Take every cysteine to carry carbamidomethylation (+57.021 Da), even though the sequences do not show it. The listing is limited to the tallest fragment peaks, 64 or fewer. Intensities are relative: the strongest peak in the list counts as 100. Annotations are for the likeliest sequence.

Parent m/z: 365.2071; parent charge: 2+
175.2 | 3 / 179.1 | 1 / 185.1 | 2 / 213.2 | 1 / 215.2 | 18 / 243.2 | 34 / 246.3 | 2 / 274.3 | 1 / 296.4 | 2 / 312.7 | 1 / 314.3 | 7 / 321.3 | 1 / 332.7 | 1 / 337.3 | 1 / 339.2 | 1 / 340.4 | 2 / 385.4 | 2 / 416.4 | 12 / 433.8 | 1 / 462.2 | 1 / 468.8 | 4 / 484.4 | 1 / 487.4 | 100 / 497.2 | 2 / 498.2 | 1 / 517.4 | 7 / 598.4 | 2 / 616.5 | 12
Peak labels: 175.2 (y1); 246.3 (y2); 416.4 (y4); 487.4 (y5); 616.5 (y6); 243.2 (b2); 314.3 (b3); 385.4 (b4); 598.4 (y6-H2O); 215.2 (a2)
Peptide call: IEAAVAR
Reliability: very high, 99%
Also possible: -
Mods: none | Chemical formula: C31H56N10O10 | Calculated mass: 728.4181 Da | Precursor mass error: -25.2 ppm | Explained intensity: 85% | Backbone bonds with an ion: 6 of 6 | From protein: Lactotransferrin (LTF, P02788) | Residues: 164-170 | Measured neutral mass: 728.400 Da | Termini: one end was not made by the enzyme

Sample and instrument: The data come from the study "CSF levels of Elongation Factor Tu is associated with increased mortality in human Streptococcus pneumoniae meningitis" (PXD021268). This sample is of Homo sapiens origin. Digestion was done with trypsin. Acquired on LTQ Orbitrap with CID. Fragment masses are of low resolution, good to about 0.5 m/z.